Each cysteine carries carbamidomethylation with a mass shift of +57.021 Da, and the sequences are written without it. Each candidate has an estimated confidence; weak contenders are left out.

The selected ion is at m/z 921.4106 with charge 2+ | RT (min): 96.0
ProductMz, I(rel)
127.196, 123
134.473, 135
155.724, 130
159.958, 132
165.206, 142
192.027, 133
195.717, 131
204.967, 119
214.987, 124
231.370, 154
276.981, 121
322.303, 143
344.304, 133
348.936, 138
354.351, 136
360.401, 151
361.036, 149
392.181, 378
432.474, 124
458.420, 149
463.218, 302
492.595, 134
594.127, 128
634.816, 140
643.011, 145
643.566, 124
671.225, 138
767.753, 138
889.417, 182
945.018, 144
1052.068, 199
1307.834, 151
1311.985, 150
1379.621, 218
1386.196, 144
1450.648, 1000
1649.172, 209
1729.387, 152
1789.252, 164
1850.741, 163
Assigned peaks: nothing assigned
Peptide call: no confident match
Observed mass: 1840.807 Da

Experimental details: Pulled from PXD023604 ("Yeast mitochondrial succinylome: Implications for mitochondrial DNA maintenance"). The material is from Saccharomyces cerevisiae. Conditions of this sample: material: mitochondria (mitoplasts); genotype: wild type; extract: anti-succinyllysine enrichment. The peptides come from proteins digested with trypsin. The measurements used LTQ Orbitrap Elite as the mass spectrometer and HCD for fragmentation.